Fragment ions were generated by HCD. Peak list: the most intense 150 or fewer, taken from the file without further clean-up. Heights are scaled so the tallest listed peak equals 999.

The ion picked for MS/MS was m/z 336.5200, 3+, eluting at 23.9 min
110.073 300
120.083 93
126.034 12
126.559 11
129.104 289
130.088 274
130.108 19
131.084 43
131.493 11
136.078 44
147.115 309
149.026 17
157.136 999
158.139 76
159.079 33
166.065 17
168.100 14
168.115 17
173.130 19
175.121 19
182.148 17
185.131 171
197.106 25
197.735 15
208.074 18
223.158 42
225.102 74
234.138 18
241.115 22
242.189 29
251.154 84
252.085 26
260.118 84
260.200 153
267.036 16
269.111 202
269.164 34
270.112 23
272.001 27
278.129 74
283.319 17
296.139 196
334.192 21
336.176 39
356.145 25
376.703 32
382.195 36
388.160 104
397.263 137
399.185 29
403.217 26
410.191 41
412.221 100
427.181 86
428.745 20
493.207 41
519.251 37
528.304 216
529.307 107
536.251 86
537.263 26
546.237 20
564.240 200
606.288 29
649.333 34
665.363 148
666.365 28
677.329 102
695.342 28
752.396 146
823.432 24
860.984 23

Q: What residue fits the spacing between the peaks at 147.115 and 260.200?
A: The separation is 113.085, consistent with leucine or isoleucine (L/I) at residue mass 113.084.

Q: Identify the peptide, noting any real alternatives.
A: AIASHMHLK
Match probability: 90%
Close rivals: none

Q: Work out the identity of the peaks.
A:
147.115  y1
260.200  y2
397.263  y3
528.304  y4
665.363  y5
752.396  y6
376.703  y6(2+)
823.432  y7
412.221  y7(2+)
185.131  b2
129.104  y1-H2O
130.088  y1-NH3
242.189  y2-H2O
403.217  y7-H2O(2+)
157.136  a2
131.084  internal AS-CO
159.079  internal AS
197.106  internal SH-CO
223.158  internal HL-CO
225.102  internal SH
241.115  internal HM-CO
251.154  internal HL
269.111  internal HM
278.129  internal ASH-H2O
296.139  internal ASH
356.145  internal SHM
382.195  internal MHL
427.181  internal ASHM
493.207  internal SHMH
110.073  immonium H
130.108  y1-H2O isotope
158.139  a2 isotope
270.112  internal HM isotope
529.307  y4 isotope
666.365  y5 isotope

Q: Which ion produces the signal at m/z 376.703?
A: mz=376.703; ion=y6(2+); description=the last 6 residues (SHMHLK), charge 2+

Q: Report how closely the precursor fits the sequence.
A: m/z calculated: 336.5200. Resulting error: 0.0 ppm.

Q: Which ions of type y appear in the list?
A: y1, y2, y3, y4, y5, y6 and y7.

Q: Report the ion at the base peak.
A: At m/z 157.136: a2, corresponding to the first 2 residues (AI), charge 1+, minus CO.